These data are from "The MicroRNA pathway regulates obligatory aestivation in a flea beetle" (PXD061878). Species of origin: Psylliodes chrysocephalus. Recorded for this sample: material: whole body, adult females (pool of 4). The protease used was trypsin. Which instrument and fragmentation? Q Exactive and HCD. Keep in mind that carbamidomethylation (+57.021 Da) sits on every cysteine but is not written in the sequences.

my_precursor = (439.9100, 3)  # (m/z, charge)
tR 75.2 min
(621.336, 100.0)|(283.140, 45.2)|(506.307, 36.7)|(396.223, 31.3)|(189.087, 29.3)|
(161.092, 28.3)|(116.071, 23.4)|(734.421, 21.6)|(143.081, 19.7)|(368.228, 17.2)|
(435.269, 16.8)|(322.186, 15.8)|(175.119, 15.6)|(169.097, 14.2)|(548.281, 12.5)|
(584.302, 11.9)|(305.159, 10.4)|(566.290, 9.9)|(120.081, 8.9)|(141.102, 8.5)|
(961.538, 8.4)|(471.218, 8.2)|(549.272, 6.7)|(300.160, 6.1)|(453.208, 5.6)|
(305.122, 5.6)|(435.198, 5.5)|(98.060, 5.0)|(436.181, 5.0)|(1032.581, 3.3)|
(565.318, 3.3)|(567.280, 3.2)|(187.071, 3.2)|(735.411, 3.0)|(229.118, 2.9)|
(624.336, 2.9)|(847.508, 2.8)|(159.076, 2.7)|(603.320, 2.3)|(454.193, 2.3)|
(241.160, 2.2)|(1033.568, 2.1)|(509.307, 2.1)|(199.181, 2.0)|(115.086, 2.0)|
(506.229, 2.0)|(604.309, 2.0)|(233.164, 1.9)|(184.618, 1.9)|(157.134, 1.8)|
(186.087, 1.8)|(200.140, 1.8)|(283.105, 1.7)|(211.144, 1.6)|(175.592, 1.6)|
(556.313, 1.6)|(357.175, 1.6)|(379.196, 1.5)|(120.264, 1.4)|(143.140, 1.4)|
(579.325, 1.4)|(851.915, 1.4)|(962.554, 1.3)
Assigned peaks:
- 175.119: y1 +R
- 322.186: y2 +F
- 435.269: y3 +L
- 506.307: y4 +A
- 621.336: y5 +D
- 734.421: y6 +I
- 847.508: y7 +I
- 961.538: y8 +N
- 1032.581: y9 +A
- 565.318: y10 2+ +P
- 189.087: b2 +ST
- 357.175: b4 +PA
- 471.218: b5 +N
- 584.302: b6 +I
- 305.159: y2-NH3
- 603.320: y5-H2O
- 604.309: y5-NH3
- 556.313: y10-H2O 2+
- 453.208: b5-H2O
- 454.193: b5-NH3
- 566.290: b6-H2O
- 567.280: b6-NH3
- 161.092: a2
- 141.102: PA-CO internal
- 159.076: DA-CO internal
- 169.097: PA internal
- 186.087: AN internal
- 187.071: DA internal
- 229.118: ID internal
- 283.140: PAN internal
- 396.223: PANI internal
- 509.307: PANII internal
- 624.336: PANIID internal
- 120.081: imm(F)
Proposed peptide: STPANIIDALFR (99%)
PTMs: none
Theoretical neutral mass: 1316.7089 Da
Error: -0.5 ppm
Intensity explained: 77%
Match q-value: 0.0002
Source protein: Uncharacterized protein (PSYICH_LOCUS5165, A0A9P0CR19)
Precursor neutral mass: 1316.708 Da
Residues whose order the peaks leave open: S1-T2